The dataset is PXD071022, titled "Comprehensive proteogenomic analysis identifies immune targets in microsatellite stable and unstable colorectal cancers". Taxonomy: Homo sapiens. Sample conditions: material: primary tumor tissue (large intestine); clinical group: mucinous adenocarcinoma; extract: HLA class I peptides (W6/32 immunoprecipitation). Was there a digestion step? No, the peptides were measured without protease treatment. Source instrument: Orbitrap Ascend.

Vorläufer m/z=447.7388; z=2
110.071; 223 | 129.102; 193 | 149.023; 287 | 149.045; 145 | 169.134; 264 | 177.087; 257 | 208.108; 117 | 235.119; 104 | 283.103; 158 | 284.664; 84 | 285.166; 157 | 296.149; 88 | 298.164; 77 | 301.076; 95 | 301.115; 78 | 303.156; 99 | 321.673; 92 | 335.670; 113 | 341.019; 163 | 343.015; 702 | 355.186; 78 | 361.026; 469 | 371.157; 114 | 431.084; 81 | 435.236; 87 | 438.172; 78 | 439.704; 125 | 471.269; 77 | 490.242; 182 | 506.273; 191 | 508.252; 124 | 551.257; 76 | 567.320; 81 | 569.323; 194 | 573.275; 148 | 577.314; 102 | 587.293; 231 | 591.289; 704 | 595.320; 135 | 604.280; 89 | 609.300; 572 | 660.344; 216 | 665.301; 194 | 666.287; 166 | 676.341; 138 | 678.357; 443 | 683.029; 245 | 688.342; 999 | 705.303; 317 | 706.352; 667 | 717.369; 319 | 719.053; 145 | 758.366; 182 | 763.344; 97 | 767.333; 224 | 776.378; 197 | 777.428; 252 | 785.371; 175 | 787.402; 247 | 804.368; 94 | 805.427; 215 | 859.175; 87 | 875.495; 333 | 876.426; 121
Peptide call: TPVHSSPVA (high, 90%)
Modified residues: none
Theoretical neutral mass: 893.4607 Da
Precursor mass error: +2.6 ppm
Share of listed intensity explained: 34%
Backbone bonds with an ion: 4 of 8
Protein match: Mucin-12 (MUC12, Q9UKN1)
Residues: 474-482
Observed mass: 893.463 Da
Residues whose order the peaks leave open: T1-H4
Peak annotations:
110.071 → imm(H)
296.149 → b6-H2O++
435.236 → b4
508.252 → int(PVHSS)
591.289 → b6-H2O
609.300 → b6
678.357 → y7-H2O
688.342 → b7-H2O
706.352 → b7
777.428 → a8
787.402 → b8-H2O
805.427 → b8